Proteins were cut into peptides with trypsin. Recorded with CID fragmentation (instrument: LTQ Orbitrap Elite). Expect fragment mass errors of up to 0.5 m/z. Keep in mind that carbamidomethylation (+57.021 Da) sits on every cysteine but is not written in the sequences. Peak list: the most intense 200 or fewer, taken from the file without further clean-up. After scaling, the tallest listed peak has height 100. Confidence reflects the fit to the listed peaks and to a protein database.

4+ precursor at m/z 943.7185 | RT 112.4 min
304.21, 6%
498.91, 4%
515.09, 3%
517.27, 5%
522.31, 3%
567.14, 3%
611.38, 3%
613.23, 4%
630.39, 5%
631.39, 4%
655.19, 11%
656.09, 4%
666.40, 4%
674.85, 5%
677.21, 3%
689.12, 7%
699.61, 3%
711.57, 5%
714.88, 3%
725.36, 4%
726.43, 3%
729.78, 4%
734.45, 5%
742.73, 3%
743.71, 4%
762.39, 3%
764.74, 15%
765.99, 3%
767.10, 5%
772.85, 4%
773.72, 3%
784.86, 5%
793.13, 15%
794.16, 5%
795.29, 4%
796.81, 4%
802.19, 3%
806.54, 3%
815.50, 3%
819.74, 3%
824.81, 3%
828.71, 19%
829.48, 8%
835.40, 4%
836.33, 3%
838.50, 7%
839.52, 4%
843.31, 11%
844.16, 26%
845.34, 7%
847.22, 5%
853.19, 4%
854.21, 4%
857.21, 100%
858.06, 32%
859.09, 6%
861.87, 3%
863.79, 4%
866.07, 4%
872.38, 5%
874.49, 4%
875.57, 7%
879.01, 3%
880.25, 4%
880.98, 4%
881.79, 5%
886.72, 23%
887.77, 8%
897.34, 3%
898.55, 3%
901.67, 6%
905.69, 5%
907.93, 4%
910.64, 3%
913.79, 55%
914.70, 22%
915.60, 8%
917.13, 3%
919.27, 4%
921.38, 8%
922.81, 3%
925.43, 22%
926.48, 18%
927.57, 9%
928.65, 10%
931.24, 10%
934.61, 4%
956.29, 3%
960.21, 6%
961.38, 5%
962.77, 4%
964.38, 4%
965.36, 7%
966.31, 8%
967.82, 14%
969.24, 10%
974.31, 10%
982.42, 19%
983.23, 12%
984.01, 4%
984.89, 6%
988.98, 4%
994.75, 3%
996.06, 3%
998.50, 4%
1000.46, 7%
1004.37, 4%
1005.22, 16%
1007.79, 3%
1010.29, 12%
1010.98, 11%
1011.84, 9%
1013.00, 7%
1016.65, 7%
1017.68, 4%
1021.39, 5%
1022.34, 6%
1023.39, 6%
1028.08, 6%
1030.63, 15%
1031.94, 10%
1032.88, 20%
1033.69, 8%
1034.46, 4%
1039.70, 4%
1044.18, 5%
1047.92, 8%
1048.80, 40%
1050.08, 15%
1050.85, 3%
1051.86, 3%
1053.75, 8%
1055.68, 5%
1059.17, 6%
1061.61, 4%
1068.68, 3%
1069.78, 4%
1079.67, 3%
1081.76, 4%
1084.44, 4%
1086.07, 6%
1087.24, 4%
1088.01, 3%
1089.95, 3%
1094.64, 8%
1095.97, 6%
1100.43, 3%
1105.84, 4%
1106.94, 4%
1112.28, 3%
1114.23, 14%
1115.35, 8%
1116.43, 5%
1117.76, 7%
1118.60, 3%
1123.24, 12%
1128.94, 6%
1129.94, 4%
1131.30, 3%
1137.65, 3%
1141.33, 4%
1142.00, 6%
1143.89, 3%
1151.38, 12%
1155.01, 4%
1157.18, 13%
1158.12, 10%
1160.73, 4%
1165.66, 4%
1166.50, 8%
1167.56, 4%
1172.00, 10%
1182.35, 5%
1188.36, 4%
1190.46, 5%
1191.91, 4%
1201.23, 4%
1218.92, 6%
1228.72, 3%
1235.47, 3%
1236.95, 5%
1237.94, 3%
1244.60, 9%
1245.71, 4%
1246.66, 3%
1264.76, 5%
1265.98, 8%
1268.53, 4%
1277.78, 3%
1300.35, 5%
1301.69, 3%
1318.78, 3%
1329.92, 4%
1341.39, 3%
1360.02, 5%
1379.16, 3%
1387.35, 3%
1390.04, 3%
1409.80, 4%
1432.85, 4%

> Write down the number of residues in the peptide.
Length: 33 residues.

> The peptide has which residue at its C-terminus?
Residue: arginine (R).

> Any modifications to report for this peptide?
No reportable modification.

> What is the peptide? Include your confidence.
CVEQIIEKDEGPFYTHLGAGPNVAAIREIMEER [99%]

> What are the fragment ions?
- y2, 304.21
- b4, 517.27
- b5, 630.39
- y18^3+, 655.19
- y14^2+, 793.13
- y15^2+, 828.71
- y16^2+, 857.21
- b7, 872.38
- y24^3+, 886.72
- y17^2+, 913.79
- y26^3+, 967.82
- b16^2+, 974.31
- b8-H2O or y18^2+, 982.42
- b8, 1000.46
- b17^2+, 1030.63
- y19^2+ or b28^3+, 1032.88
- b18-H2O^2+, 1050.08
- b20^2+, 1123.24
- b31^3+, 1157.18
- b21^2+ or y31^3+, 1172.00
- b10, 1244.60
- b10 isotope, 1245.71
- b11, 1301.69

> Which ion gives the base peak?
m/z 857.21 is due to y16^2+, that is, the last 16 residues (GAGPNVAAIREIMEER), charge 2+.

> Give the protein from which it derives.
Methylcytosine dioxygenase TET2 (TET2, Q6N021), residues 1135 to 1167.

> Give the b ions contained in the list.
b4, b5, b7, b8, b10, b11, b16, b17, b20 and b31.

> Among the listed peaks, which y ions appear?
y2, y14, y15, y16, y17, y18, y24 and y26.